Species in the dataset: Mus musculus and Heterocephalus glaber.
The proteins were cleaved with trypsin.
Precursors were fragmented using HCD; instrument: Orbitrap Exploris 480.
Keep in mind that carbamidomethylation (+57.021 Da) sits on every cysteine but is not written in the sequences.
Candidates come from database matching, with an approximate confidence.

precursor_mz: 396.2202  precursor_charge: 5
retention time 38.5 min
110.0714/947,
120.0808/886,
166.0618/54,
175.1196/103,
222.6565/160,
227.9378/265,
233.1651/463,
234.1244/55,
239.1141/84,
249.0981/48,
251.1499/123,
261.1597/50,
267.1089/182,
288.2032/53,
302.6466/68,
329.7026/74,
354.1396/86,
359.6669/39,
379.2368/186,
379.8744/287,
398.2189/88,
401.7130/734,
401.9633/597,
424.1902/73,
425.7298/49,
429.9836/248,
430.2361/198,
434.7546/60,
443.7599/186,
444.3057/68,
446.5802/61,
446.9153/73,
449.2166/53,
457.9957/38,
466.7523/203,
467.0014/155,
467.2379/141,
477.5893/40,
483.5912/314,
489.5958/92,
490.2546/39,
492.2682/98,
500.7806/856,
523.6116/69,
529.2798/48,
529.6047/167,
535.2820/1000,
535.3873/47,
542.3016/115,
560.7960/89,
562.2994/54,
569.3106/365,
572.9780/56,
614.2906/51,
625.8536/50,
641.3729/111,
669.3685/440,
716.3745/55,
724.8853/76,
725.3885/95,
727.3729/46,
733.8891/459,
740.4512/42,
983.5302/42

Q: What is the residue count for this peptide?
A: Length: 16 residues.

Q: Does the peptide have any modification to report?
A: No modifications to list.

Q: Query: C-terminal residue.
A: R, arginine.

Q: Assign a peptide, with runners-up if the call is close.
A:
* LFLHESIHNEVVDRLR (prob. 0.99)

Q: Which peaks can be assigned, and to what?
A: 535.2820 y13^3, 110.0714 H immonium, 120.0808 F immonium, 500.7806 y8^2, 233.1651 a2, 733.8891 y12^2, 669.3685 y11^2, 569.3106 y9^2, 379.8744 y9^3, 443.7599 y7^2, 379.2368 y6^2, 267.1089 int(HE), 222.6565 y3^2, 251.1499 int(LH), 542.3016 y4-NH3, 641.3729 y5-NH3, 175.1196 y1, 492.2682 y8-NH3^2, 725.3885 y12-H2O^2 13C, 489.5958 y12^3, 560.7960 y9-NH3^2, 398.2189 int(FLH), 354.1396 int(HES), 239.1141 int(HE-CO), 724.8853 y12-H2O^2, 329.7026 y5^2, 446.9153 y11^3 13C, 444.3057 y3, 446.5802 y11^3, 434.7546 y7-H2O^2, 572.9780 y14^3, 288.2032 y2, 261.1597 b2, 625.8536 y10^2, 249.0981 int(HE-H2O), 727.3729 b6, 983.5302 y8-NH3, 740.4512 y6-NH3

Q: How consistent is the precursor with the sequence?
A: The m/z should be 396.2191 in theory, so the error is +2.7 ppm.

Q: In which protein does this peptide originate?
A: Alpha-aminoadipic semialdehyde dehydrogenase (Aldh7a1, Q9DBF1, Mus musculus), residues 336 to 351.

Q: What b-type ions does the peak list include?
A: b2 and b6.